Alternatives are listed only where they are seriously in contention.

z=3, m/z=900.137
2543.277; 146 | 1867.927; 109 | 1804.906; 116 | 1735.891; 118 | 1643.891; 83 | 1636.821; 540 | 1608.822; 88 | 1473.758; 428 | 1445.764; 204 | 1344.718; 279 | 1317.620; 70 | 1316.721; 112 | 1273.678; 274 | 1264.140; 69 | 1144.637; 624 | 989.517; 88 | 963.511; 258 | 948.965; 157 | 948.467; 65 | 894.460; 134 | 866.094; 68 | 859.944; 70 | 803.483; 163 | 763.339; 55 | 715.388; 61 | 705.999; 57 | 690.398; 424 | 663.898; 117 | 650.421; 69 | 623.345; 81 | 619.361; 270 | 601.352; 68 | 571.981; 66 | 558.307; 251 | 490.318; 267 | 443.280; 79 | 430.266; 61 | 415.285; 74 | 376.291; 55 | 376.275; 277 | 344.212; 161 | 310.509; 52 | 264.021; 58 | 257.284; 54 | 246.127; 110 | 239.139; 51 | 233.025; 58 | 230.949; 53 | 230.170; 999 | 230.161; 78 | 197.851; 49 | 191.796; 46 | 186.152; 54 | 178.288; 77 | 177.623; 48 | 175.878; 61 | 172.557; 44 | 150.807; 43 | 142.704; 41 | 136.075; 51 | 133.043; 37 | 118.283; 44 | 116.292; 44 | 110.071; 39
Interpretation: (tmt)-NVDK(tmt)NDEAEYVC(cam)IAENK(tmt)
Match confidence: near certain, 99%
Formula: C107[13C]12H191N26[15N]3O39S; Calculated mass: 2697.3888 Da; Share of listed intensity explained: 70%; Protein: Neural cell adhesion molecule 1 (Ncam1, P13595); Protein's organism: Mus musculus; Order not fixed by the main ion series: K4-D6
Fragment annotation: immonium C(cam) = 133.04, immonium Y = 136.08, whole tag = 230.17, b1 = 344.21, y1 = 376.28, a2 = 415.29, b2 = 443.28, y2 = 490.32, b3 = 558.31, y3-H2O = 601.35, y3 = 619.36, y4 = 690.40, y5 = 803.48, parent-NH3+++ = 894.46, b12++ = 948.47, y6 = 963.51, b6 = 1144.64, b7 = 1273.68, a8 = 1316.72, b8 = 1344.72, a9 = 1445.76, b9 = 1473.76, a10 = 1608.82, b10 = 1636.82, b11 = 1735.89

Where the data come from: The sample under study is from Mus musculus. The sample: strain: C57BL/6J; genotype: wild type. The digesting enzyme was trypsin. The measurements were made on Orbitrap Fusion Lumos.